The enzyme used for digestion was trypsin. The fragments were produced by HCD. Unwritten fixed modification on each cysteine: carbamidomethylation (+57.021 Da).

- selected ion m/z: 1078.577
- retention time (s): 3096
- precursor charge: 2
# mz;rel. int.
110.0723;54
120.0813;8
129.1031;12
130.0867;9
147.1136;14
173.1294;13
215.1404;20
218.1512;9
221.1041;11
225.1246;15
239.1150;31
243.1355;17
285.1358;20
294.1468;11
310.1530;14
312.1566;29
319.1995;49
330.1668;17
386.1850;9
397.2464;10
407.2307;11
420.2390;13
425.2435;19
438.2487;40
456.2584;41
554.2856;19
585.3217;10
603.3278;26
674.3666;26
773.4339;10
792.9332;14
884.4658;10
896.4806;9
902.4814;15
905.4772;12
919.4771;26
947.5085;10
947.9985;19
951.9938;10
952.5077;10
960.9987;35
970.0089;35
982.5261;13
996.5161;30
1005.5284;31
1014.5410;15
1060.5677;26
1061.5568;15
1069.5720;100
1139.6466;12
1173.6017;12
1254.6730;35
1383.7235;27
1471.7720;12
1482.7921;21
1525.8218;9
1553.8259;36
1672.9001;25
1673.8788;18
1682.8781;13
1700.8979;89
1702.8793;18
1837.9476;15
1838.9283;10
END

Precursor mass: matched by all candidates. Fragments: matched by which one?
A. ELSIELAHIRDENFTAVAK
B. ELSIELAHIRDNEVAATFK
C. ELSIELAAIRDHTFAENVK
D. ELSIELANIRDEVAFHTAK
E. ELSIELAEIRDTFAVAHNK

D; ELSIELANIRDEVAFHTAK.

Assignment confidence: 0.99
Explained peaks: 110.0723: Imm-H, 120.0813: Imm-F, 129.1031: y_1-H2O, 130.0867: y_1-NH3, 147.1136: y_1, 215.1404: a_2, 218.1512: y_2, 221.1041: int. HT-H2O, 225.1246: b_2-H2O, 239.1150: int. HT, 243.1355: b_2, 285.1358: int. FH, 310.1530: int. HTA, 312.1566: b_3-H2O, 319.1995: y_3, 330.1668: b_3, 386.1850: int. FHT, 425.2435: b_4-H2O, 438.2487: y_4-H2O, 456.2584: y_4, 554.2856: b_5-H2O, 585.3217: y_5-H2O, 603.3278: y_5, 674.3666: y_6, 773.4339: y_7, 792.9332: y_14(2+), 884.4658: y_8-H2O, 902.4814: y_8, 905.4772: y_16-NH3(2+), 919.4771: b_16(2+), 960.9987: b_17-H2O(2+), 970.0089: b_17(2+), 996.5161: b_18-H2O(2+), 1005.5284: b_18(2+), 1069.5720: precursor-H2O(2+), 1139.6466: b_10, 1173.6017: y_10, 1254.6730: b_11, 1383.7235: b_12, 1471.7720: y_13, 1482.7921: b_13, 1525.8218: a_14, 1553.8259: b_14, 1672.9001: a_15, 1682.8781: b_15-H2O, 1700.8979: b_15, 1837.9476: b_16